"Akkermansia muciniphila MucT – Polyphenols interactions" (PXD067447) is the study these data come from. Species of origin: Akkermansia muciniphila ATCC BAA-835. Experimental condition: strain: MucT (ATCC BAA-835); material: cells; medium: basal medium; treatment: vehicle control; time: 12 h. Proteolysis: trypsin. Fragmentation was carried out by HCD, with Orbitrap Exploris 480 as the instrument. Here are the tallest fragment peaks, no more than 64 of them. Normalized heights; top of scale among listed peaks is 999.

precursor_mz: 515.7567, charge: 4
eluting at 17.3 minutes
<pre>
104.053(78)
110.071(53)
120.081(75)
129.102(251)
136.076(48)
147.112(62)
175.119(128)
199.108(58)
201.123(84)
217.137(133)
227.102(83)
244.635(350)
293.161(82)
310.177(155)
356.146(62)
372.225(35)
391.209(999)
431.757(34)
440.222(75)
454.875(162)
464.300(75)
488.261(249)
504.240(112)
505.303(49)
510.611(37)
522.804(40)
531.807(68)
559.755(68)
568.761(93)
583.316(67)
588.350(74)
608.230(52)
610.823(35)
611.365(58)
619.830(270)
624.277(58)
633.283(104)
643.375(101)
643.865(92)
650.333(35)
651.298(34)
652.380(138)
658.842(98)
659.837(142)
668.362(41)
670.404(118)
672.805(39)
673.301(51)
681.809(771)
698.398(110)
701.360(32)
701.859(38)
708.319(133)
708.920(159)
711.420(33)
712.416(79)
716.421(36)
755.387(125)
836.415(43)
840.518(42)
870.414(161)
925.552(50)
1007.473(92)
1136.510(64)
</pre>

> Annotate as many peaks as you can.
175.12	y1
668.36	y5
755.39	y6
870.41	y7
1007.47	y8
504.24	y8²⁺
1136.51	y9
568.76	y9²⁺
633.28	y10²⁺
681.81	y11²⁺
454.88	y11³⁺
391.21	b3
488.26	b4
244.64	b4²⁺
293.16	b5²⁺
698.40	b6
559.76	y9-H2O²⁺
624.28	y10-H2O²⁺
672.81	y11-H2O²⁺
673.30	y11-NH3²⁺
670.40	a6
199.11	internal PE-CO
227.10	internal PE
356.15	internal PEE
608.23	internal PEEHD
110.07	imm(H)
136.08	imm(Y)

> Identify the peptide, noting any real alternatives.
1. RYAPPIPEEHDSYCVKR: 99%
Probably mixed in: RPPIFTKGPEDYK, 3+, precursor 516.61. Ions: y1 147.11, y2 310.18, b4 464.30, b5 611.37, y5 651.30, y6 708.32, b6 712.42, y7 836.42